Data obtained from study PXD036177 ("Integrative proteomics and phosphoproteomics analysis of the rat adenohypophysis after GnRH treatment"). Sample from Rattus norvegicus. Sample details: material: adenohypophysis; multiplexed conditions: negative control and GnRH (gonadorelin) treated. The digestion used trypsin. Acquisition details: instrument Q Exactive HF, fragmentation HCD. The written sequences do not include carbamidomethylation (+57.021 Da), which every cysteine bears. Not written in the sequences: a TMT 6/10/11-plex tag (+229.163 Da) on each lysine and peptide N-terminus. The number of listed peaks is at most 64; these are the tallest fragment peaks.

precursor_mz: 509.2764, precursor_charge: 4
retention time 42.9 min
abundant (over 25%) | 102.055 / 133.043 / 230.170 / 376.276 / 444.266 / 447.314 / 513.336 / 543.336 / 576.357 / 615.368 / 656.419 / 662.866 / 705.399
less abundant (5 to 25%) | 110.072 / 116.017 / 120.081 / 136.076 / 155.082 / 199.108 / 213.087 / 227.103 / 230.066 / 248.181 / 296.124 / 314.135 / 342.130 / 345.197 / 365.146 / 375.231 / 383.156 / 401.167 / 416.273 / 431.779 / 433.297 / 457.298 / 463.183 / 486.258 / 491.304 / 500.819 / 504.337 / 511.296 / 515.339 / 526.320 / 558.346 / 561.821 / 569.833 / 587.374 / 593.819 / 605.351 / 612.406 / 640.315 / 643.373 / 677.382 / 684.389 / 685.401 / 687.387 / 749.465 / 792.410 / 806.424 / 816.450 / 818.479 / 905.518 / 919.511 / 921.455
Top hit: DVVICPDTSLEEAK
ID confidence: very high, 99%
Modifications: only the fixed ones
Molecular formula: C82[13C]8H150N18[15N]2O30S
Precursor error: +0.4 ppm
Explained intensity: 56%
Cleavages seen: 11 of 13
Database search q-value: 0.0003
Species: Rattus norvegicus
Precursor neutral mass: 2033.076 Da
Peaks accounted for: 102.055 immonium E, 133.043 immonium C(cam), 213.087 internal PD, 230.170 cleaved tag, 296.124 internal PDT-H2O, 314.135 internal PDT, 345.197 b1, 376.276 y1, 401.167 internal PDTS, 416.273 a2, 444.266 b2, 447.314 y2, 515.339 a3, 543.336 b3, 558.346 y3-H2O, 576.357 y3, 656.419 b4, 687.387 y4-H2O, 705.399 y4, 816.450 b5, 818.479 y5, 905.518 y6